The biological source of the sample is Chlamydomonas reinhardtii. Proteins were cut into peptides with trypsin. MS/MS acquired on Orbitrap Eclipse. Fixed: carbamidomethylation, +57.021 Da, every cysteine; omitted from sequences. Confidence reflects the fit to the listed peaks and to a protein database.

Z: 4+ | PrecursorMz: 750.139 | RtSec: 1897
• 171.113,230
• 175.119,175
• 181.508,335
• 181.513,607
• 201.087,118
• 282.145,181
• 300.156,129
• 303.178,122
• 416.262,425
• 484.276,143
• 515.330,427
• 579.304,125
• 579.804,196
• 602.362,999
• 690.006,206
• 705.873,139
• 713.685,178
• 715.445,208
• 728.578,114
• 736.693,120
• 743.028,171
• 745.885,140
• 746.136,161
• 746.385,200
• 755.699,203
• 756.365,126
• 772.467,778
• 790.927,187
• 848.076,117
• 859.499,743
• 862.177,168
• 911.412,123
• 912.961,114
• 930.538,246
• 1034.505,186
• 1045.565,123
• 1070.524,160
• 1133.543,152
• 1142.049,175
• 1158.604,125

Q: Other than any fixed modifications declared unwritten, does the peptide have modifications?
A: Yes: oxidation on M8.

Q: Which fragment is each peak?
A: y(1) 175.119, y(2) 303.178, y(3) 416.262, y(4) 515.330, y(5) 602.362, y(6) 715.445, y(7) 772.467, y(8) 859.499, y(9) 930.538, y(10) 1045.565, b(2) 171.113, b(3) 300.156, b(5) 484.276, b(10) 2+ 579.304, b(13) 2+ 705.873, b(15) 2+ 790.927, b(17) 2+ 912.961, b(19) 2+ 1034.505, b(22) 2+ 1142.049, b(3)-H2O 282.145, b(22)-NH3 2+ 1133.543, precursor-NH3 4+ 745.885, AE internal 201.087, precursor-NH3 4+ isotope 746.136, precursor-NH3 4+ 2nd isotope 746.385

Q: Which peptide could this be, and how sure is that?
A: VAEALQLM(+15.99)ERPGVGLDEQDASGLSVLQR [0.99]